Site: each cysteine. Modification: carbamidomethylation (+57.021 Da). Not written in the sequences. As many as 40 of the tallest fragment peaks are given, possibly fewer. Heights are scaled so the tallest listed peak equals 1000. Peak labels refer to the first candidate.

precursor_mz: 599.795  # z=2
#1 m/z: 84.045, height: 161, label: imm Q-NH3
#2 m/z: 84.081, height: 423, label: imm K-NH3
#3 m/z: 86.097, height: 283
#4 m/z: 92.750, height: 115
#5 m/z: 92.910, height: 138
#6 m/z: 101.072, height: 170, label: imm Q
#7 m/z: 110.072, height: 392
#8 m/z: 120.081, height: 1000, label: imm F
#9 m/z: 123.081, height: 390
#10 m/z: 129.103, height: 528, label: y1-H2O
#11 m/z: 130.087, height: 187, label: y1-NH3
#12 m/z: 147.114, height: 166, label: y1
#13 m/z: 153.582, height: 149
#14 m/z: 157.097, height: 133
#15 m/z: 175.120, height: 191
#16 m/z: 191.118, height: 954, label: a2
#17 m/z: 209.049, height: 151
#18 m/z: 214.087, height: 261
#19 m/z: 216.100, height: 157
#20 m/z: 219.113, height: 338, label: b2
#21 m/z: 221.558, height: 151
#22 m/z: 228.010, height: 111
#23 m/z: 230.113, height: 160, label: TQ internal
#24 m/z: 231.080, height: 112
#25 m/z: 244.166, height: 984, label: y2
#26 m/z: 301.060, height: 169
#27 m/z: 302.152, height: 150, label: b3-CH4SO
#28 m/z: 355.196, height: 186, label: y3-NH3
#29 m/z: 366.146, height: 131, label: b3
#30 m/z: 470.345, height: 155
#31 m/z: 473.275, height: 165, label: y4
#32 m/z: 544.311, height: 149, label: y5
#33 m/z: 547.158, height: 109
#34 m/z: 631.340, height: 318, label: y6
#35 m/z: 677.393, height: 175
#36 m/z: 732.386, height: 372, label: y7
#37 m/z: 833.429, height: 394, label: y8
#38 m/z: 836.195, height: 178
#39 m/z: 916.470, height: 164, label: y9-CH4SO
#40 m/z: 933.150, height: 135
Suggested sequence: AFM(ox)TTSATQPK
Assignment confidence: 99%
Could also be: none found
Monoisotopic mass: 1197.5700 Da
Bond coverage: 8 of 10
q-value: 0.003
Source protein: histidine kinase (NITMOv2_0569, A0A0K2G7U8)
Position in protein: 20-30
Specificity: one end was not made by the enzyme

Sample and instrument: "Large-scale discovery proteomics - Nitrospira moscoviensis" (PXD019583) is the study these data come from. The sample analysed here came from Nitrospira moscoviensis. Cleaved with trypsin. Note that the instrument was Q Exactive.